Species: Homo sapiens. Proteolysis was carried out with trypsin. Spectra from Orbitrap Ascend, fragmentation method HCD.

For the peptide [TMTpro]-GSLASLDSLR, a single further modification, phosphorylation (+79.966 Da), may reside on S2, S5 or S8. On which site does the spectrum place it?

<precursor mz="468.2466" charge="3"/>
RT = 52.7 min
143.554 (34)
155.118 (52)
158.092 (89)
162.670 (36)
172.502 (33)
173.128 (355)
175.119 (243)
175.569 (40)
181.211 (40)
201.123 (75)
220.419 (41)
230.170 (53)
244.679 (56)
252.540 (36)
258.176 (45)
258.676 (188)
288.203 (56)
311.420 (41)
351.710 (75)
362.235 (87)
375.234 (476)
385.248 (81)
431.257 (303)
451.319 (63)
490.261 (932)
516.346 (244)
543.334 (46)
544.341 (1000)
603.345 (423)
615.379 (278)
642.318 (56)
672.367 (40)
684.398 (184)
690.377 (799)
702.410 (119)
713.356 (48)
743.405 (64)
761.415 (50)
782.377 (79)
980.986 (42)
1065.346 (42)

Modified at S2: [TMTpro]-GS[Phospho]LASLDSLR. Supporting ion data: b3 at 642.318, y6 at 690.377 and y7 at 761.415. Fit: S2, not S5. What is seen for y3 at 375.234, y4 at 490.261 and y6 at 690.377 fits S2 and does not fit S8.

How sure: almost certain
Ions assigned: 158.09 y1-NH3 | 173.13 int(SL-CO) | 175.12 y1 | 201.12 int(SL) | 288.20 y2 | 362.24 b1 | 375.23 y3 | 431.26 b2-H3PO4 | 490.26 y4 | 544.34 b3-H3PO4 | 603.35 y5 | 615.38 b4-H3PO4 | 642.32 b3 | 672.37 y6-H2O | 690.38 y6 | 702.41 b5-H3PO4 | 713.36 b4 | 743.41 y7-H2O | 761.42 y7 | 782.38 b5-H2O